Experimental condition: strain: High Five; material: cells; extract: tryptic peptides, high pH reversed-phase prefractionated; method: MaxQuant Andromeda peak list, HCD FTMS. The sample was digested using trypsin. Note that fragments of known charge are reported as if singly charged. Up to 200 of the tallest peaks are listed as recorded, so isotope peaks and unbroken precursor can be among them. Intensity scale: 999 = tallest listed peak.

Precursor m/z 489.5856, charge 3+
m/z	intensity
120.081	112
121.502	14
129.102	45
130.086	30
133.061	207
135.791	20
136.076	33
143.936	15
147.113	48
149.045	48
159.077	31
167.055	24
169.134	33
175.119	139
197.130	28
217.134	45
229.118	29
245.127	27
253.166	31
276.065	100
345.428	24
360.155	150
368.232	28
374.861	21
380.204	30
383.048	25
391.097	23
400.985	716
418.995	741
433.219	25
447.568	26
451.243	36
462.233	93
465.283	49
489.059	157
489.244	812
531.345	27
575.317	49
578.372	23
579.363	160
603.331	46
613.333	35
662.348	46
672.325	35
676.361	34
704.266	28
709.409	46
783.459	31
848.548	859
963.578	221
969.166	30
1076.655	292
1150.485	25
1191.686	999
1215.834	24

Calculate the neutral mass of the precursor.
1465.735 Da, which is the difference m/z − 1.00728 multiplied by 3.

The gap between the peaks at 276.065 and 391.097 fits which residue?
Gap of 115.032 observed, consistent with residue mass 115.027 for aspartate (D).

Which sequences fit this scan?
#1 DC[Carbamidomethyl]DLDLRPPPLR [0.99]

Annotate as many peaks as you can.
175.119 y(1)+, 579.363 y(5)+, 368.232 y(6)++, 848.548 y(7)+, 963.578 y(8)+, 1076.655 y(9)+, 1191.686 y(10)+, 676.361 y(11)++, 451.243 y(11)+++, 276.065 b(2)+, 391.097 b(3)+, 465.283 y(4)-NH3+, 229.118 internal DL